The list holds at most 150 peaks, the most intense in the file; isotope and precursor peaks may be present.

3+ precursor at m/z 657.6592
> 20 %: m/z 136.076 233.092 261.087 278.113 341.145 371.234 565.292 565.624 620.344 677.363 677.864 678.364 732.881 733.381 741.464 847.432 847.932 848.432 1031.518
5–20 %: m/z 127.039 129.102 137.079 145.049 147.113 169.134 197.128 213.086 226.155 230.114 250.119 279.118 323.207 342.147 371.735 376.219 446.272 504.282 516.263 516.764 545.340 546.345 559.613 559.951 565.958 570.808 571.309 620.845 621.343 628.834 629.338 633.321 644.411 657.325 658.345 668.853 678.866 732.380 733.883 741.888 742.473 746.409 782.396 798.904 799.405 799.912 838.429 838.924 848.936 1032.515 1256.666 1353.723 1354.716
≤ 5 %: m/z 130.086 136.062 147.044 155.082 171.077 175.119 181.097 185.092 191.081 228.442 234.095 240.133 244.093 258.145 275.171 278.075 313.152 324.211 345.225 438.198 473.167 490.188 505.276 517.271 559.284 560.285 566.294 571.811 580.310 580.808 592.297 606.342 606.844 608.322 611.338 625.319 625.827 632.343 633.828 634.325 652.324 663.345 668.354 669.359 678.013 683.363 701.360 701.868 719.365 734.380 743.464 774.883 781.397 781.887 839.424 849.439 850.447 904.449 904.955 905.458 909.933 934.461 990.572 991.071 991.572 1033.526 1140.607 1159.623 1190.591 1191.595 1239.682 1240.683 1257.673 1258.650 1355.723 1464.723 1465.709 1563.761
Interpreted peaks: y1 +K = 147.113, y2 +Q = 275.171, y3 +T = 376.219, y5 +GA = 504.282, y6 +E = 633.321, y7 +I = 746.409, y9 +GM = 934.461, y10 +P = 1031.518, y10^2+ = 516.263, y11 +K = 1159.623, y11^2+ = 580.310, y12 +P = 1256.666, y12^2+ = 628.834, y13 +P = 1353.723, y13^2+ = 677.363, y15^2+ +DQ = 798.904, y16^2+ +P = 847.432, y16^3+ = 565.292, y17^2+ +N = 904.449, b2 +YN = 278.113, b4 +PD = 490.188, y1-18 = 129.102, y1-17 = 130.086, y2-17 = 258.145, y13-18^2+ = 668.354, y13-17^2+ = 668.853, y14-18^2+ = 732.380, y14-17^2+ = 732.881, y16-18^2+ = 838.429, y16-17^2+ = 838.924, b2-17 = 261.087, b4-17 = 473.167, a2 = 250.119, internal-PG = 155.082, internal-PD-28 = 185.092, internal-PD = 213.086, internal-PK = 226.155, internal-TQ = 230.114, internal-DQ = 244.093, internal-PPK = 323.207, internal-PDQ = 341.145, internal-PDQP = 438.198, internal-PPKPGM = 608.322, internal-PDQPPK = 663.345, Y immonium = 136.076, Y immonium iso1 = 137.079, b2 iso1 = 279.118, internal-PPK iso1 = 324.211, internal-PDQ iso1 = 342.147, y10^2+ iso1 = 516.764, y16^3+ iso1 = 565.624, y16^3+ iso2 = 565.958, y16^3+ iso3 = 566.294, y11^2+ iso1 = 580.808, y12^2+ iso1 = 629.338, y6 iso1 = 634.325, y13-17^2+ iso1 = 669.359, y13^2+ iso1 = 677.864, y13^2+ iso2 = 678.364, y13^2+ iso3 = 678.866, y14-17^2+ iso1 = 733.381, y14-17^2+ iso2 = 733.883, y14-17^2+ iso3 = 734.380, y15^2+ iso1 = 799.405, y15^2+ iso2 = 799.912, y16-17^2+ iso1 = 839.424, y16^2+ iso1 = 847.932, y16^2+ iso2 = 848.432, y16^2+ iso3 = 848.936, y17^2+ iso1 = 904.955, y17^2+ iso2 = 905.458, y10 iso1 = 1032.515, y10 iso2 = 1033.526, y12 iso1 = 1257.673, y13 iso1 = 1354.716, y13 iso2 = 1355.723
Putative peptide: YNPDQPPKPGMIEGATQK (confidence 0.99)
Mods: none
Bonds covered: 15 of 17
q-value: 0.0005
Species: Rattus norvegicus
Measured neutral mass: 1969.956 Da
Cleavage: one end was not made by the enzyme

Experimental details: Sample from Rattus norvegicus. Conditions of this sample: material: decellularized polycaprolactone fiber reinforced biotube. Cleavage enzyme: trypsin. Measured on Orbitrap Fusion (HCD).